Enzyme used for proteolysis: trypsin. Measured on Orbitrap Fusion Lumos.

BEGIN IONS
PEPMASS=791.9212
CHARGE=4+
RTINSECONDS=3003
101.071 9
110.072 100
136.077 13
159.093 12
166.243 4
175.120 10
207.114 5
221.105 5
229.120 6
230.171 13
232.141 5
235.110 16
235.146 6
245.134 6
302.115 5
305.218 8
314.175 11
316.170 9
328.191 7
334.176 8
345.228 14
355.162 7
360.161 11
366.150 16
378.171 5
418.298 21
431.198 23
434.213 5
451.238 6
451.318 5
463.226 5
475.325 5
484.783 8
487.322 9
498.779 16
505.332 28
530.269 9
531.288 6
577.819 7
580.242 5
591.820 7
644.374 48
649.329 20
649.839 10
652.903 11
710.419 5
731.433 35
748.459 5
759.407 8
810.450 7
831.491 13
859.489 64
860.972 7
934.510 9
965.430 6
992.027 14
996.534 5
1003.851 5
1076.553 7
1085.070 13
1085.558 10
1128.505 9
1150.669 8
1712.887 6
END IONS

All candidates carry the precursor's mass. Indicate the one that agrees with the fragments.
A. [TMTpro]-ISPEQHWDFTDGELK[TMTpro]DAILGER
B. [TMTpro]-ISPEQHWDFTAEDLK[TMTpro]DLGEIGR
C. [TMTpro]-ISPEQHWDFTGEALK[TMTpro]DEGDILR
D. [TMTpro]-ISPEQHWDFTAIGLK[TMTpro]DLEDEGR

Answer: B
How many b and y ions match? 14 for A, 21 for B, 14 for C and 15 for D.

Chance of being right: 99%
Peak annotations: 101.071 -> imm. Q; 110.072 -> imm. H; 159.093 -> imm. W; 175.120 -> y1; 229.120 -> y4-NH3^2; 232.141 -> y2; 302.115 -> int WD; 305.218 -> tag ion; 314.175 -> y6-NH3^2; 345.228 -> y3; 355.162 -> int PEQ; 418.298 -> b1; 487.322 -> b2-H2O; 498.779 -> b6^2; 505.332 -> b2; 531.288 -> y5; 591.820 -> b7^2; 644.374 -> y6; 649.329 -> b8^2; 652.903 -> y9^2; 710.419 -> y10^2; 731.433 -> b4; 759.407 -> y7; 810.450 -> y12^2; 831.491 -> a5; 859.489 -> b5; 860.972 -> y13^2; 934.510 -> y14^2; 992.027 -> y15^2; 996.534 -> b6; 1076.553 -> y16-NH3^2; 1085.070 -> y16^2